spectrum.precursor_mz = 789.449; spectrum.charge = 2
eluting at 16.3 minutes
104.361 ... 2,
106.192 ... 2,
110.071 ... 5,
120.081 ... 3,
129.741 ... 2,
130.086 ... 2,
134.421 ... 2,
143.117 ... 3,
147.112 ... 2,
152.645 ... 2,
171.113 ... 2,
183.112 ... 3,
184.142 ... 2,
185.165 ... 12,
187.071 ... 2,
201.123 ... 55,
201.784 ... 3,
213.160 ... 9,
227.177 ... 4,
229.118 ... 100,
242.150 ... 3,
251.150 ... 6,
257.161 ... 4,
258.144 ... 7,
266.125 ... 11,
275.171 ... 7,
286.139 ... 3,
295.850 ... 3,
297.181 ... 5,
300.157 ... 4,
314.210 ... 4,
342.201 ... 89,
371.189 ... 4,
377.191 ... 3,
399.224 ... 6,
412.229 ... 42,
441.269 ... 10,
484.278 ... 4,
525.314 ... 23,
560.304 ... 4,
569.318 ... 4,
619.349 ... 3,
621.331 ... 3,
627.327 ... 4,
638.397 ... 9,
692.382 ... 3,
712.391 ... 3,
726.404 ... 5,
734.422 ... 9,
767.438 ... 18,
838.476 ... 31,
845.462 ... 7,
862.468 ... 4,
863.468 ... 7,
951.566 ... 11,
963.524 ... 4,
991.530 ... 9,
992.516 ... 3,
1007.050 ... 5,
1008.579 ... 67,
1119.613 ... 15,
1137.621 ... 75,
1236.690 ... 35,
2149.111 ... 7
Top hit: DLLVEGLAEILHQK (0.99)
Modified residues: none
Elemental formula: C71H120N18O22
Intensity explained: 87%
Observed mass: 1576.883 Da
Residues whose order the peaks leave open: D1-L2
Peak annotations: H immonium at 110.071 | y1-NH3 at 130.086 | GL-CO internal at 143.117 | y1 at 147.112 | GL internal at 171.113 | LV-CO internal at 185.165 | EG internal at 187.071 | a2 at 201.123 | LV internal at 213.160 | LL internal at 227.177 | b2 at 229.118 | GLA internal at 242.150 | LH internal at 251.150 | y2-H2O at 257.161 | y2-NH3 at 258.144 | HQ internal at 266.125 | y2 at 275.171 | VEG internal at 286.139 | EGL internal at 300.157 | a3 at 314.210 | b3 at 342.201 | EGLA internal at 371.189 | LVEG internal at 399.224 | y3 at 412.229 | b4 at 441.269 | y4 at 525.314 | y10-H2O 2+ at 560.304 | y10 2+ at 569.318 | b6 at 627.327 | y5 at 638.397 | y6 at 767.438 | y7 at 838.476 | y8 at 951.566 | y9 at 1008.579 | y10-H2O at 1119.613 | y10 at 1137.621 | y11 at 1236.690

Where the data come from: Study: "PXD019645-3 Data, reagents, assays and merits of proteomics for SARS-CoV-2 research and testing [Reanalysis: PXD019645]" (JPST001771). Sample conditions: material: cells. Enzyme used for proteolysis: trypsin. Measurements were performed with Orbitrap Fusion Lumos as the instrument.